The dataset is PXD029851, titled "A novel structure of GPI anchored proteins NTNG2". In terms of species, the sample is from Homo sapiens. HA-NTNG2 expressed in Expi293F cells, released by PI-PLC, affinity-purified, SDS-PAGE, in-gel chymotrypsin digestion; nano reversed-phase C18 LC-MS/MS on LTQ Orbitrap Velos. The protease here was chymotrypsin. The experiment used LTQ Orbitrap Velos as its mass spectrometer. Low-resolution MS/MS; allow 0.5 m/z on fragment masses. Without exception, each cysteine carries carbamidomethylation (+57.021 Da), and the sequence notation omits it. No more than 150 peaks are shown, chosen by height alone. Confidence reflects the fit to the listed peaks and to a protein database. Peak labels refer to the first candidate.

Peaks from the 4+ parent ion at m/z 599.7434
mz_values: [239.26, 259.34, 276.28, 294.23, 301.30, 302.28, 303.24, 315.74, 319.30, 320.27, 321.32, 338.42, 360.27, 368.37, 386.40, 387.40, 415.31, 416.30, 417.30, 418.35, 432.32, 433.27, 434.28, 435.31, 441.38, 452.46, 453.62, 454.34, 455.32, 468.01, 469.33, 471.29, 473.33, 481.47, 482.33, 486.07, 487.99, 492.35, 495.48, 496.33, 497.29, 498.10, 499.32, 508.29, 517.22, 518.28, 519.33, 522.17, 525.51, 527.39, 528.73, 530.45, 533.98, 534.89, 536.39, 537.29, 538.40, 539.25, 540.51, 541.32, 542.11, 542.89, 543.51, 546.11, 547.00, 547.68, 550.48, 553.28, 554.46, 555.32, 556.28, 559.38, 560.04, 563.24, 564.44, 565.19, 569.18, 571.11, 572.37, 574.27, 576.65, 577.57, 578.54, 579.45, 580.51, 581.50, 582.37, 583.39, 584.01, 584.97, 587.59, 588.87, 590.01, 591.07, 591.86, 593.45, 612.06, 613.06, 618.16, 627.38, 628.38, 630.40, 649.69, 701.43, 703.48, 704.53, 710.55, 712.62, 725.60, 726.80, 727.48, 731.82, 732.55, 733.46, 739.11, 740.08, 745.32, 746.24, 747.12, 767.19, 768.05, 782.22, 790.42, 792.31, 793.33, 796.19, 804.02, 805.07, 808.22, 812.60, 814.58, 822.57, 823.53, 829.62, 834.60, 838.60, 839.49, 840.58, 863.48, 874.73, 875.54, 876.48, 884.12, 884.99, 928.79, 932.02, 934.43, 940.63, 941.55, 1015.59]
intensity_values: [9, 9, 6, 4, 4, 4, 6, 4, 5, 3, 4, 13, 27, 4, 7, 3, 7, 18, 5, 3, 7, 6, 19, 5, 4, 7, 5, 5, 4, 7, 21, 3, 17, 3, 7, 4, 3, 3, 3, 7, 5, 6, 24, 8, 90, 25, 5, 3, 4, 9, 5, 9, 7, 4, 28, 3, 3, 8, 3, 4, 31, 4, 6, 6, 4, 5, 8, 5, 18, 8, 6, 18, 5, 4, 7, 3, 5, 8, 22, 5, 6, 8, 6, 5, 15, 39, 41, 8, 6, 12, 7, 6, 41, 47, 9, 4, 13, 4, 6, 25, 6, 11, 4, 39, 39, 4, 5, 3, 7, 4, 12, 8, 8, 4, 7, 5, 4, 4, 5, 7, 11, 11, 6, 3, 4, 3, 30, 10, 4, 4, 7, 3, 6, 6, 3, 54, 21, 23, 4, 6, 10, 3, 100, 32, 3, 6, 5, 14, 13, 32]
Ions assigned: y4 = 517.22, y4++ = 259.34, y5 = 630.40, y6 = 790.42, y9++ = 591.07, y11++ = 703.48, y11+++ = 469.33, y12++ = 731.82, b6 = 792.31, b8 = 934.43, b14++ = 804.02, b15++ = 884.12, b16++ = 940.63, y4-H2O = 499.32, y4 isotope = 518.28
Rank 1: CECREGAAGPKCDDCLPTHY [99%]
Elemental formula: C95H146N30O35S4; Monoisotopic mass: 2394.9450 Da; Precursor mass error: -0.2 ppm; Intensity explained: 26%; Bond coverage: 7 of 19; From protein: Netrin-G2 (NTNG2, Q96CW9); Measured neutral mass: 2394.944 Da